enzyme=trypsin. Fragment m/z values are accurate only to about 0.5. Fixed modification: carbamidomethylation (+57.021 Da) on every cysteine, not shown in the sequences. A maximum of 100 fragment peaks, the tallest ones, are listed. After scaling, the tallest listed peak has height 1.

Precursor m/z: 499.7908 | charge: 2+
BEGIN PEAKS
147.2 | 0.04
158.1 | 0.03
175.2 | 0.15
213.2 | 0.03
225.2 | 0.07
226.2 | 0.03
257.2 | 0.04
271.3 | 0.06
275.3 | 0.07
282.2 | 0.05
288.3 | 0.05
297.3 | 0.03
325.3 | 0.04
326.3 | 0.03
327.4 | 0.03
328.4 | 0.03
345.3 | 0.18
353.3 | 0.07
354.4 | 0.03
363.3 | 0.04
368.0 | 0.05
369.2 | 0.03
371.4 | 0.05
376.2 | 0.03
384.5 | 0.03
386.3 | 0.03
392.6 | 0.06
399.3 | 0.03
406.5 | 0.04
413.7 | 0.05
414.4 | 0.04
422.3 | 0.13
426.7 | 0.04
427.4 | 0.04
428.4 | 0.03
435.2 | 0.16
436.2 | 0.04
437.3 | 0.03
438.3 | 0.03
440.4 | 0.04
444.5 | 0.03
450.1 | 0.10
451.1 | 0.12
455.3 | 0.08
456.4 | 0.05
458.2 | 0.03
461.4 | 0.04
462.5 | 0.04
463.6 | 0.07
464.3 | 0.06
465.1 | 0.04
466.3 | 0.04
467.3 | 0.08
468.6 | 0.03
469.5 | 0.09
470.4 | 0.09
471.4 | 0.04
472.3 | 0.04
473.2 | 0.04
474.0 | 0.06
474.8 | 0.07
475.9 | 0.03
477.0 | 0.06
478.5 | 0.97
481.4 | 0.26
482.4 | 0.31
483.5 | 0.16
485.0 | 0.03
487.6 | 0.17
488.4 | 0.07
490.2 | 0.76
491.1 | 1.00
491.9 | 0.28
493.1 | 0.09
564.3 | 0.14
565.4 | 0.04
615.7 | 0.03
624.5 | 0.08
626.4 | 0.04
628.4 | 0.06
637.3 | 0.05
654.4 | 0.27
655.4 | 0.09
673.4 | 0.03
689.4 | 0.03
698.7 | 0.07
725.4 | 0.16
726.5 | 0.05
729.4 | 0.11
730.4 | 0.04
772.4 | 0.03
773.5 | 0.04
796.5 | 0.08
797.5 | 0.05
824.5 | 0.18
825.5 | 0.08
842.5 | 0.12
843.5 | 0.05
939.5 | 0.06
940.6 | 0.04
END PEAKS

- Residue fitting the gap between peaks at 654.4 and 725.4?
  The spacing comes out at 71.0. That corresponds to alanine (A), residue mass 71.0.

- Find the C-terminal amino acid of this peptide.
  Arginine, symbol R.

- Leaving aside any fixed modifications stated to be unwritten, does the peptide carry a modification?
  No reportable modification.

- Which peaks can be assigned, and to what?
  491.1 precursor-H2O++, 654.4 b6, 345.3 y3, 824.5 b8, 725.4 b7, 175.2 y1, 842.5 y8, 729.4 y7, 655.4 b6 iso1, 796.5 a8, 353.3 b3-H2O, 628.4 y6, 726.5 b7 iso1, 843.5 y8 iso1, 730.4 y7 iso1, 257.2 y2-NH3, 158.1 y1-NH3

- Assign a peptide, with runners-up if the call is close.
  - RITGPEAVR, 99%

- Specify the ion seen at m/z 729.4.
  The m/z 729.4 peak is y7, meaning the last 7 residues (TGPEAVR), charge 1+.